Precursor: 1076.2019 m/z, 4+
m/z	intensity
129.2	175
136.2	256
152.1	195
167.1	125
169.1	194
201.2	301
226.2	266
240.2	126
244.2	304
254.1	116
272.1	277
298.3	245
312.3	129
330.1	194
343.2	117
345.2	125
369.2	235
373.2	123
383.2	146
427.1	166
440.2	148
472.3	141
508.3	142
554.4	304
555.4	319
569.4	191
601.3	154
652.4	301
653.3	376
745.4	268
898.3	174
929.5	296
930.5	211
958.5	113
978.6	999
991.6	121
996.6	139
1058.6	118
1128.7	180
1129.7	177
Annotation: no assignments
Call: none found
Observed mass: 4300.778 Da

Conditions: The sample was sourced from Mus musculus. For these measurements the instrument was Orbitrap Fusion Lumos. Fragments were measured at unit resolution, so match them within 0.5 m/z.